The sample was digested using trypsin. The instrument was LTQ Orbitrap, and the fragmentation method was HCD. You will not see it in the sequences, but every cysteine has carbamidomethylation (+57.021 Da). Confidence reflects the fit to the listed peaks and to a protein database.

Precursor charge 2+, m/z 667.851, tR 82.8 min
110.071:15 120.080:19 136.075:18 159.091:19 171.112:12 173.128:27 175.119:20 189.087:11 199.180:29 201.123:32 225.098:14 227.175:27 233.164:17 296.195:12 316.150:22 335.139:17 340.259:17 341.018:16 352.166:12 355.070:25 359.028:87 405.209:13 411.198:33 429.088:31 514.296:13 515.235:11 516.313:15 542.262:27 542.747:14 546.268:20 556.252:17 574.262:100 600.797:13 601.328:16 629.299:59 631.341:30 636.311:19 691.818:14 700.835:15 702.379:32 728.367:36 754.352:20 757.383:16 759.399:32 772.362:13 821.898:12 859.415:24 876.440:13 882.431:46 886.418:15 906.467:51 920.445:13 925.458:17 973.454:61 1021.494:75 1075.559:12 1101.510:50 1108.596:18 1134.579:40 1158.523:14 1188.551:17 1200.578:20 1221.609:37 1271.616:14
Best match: ISLDFQDIEVR
P(correct): 99%
Chemical formula: C59H95N15O20; Explained intensity: 25%; Neutral mass: 1333.687 Da; Residues the ladder does not order: I8-V10
Assignments: immonium F (120.080), a2 (173.128), y1 (175.119), b2 (201.123), b3-18 (296.195), int SLD (316.150), y4 (516.313), y5 (631.341), y6 (759.399), y7 (906.467), y8 (1021.494), y9 (1134.579), y10 (1221.609)